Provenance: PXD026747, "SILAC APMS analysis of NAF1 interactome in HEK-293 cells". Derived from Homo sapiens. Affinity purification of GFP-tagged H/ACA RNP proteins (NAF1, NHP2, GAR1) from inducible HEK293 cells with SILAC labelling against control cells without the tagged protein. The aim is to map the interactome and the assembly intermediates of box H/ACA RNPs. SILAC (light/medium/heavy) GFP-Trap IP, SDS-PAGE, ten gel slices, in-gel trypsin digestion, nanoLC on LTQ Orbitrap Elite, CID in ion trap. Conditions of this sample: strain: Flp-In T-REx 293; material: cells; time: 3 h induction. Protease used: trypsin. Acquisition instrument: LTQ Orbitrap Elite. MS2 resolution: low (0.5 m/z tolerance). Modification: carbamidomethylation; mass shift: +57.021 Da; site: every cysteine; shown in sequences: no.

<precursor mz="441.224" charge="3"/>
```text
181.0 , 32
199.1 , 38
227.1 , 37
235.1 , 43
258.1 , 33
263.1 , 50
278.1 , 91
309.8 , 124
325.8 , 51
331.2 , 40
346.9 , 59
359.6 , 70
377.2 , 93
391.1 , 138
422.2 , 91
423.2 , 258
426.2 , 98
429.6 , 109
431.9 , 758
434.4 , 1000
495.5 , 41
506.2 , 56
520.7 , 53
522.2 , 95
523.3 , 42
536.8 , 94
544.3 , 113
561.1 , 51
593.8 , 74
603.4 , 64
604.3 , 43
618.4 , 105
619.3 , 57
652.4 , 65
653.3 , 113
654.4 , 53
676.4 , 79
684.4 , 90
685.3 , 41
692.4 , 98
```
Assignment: SLDHLHPEDR[Label:13C(6)]P (confidence 60%); other (confidence 40%)
Measured neutral mass: 1320.650 Da
Ions assigned:
| m/z | ion |
|---|---|
| 278.1 | y2 |
| 426.2 | y7-H2O²⁺ |
| 522.2 | y4 |
| 523.3 | y4+i |